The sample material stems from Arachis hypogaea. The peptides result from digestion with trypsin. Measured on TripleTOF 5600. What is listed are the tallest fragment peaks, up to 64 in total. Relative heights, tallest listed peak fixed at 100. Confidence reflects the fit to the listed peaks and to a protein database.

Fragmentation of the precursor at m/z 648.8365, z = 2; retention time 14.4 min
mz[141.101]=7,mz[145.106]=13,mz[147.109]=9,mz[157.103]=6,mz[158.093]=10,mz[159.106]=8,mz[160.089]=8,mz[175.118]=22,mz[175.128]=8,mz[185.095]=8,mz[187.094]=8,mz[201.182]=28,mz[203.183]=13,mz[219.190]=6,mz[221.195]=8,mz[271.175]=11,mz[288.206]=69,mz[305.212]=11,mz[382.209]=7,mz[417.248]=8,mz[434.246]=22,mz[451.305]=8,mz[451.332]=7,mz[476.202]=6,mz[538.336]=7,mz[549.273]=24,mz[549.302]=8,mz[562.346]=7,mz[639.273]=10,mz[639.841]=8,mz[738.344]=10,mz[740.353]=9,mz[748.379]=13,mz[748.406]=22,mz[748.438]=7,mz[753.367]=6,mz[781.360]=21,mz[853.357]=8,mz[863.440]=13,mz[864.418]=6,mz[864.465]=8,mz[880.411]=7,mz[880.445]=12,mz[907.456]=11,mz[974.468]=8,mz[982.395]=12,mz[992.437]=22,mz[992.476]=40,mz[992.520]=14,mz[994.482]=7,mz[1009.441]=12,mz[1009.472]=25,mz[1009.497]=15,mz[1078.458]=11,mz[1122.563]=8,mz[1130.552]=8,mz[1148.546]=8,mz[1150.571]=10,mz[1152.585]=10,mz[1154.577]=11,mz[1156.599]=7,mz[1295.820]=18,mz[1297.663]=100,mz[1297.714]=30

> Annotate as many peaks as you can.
[(158.093, "y1-NH3"), (175.118, "y1"), (271.175, "y2-NH3"), (288.206, "y2"), (305.212, "tag ion"), (417.248, "y3"), (549.273, "b2"), (639.841, "prec-H2O 2+"), (748.406, "y6"), (781.360, "b4"), (863.440, "y7"), (880.445, "b5"), (1009.472, "b6"), (1122.563, "b7")]

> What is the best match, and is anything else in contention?
[iTRAQ8plex]-EDTMVEIR 0.98

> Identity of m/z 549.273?
The ion b2 gives the peak at m/z 549.273; it corresponds to the first 2 residues (ED), charge 1+.

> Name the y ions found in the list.
y1, y2, y3, y6 and y7.

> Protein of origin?
IBB domain-containing protein (Ahy_A09g044801, A0A445BKU3), residues 32 to 39; it is shared, with other genes numbering 5.

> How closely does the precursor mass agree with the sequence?
By calculation the m/z is 648.8422, which means an error of -8.8 ppm.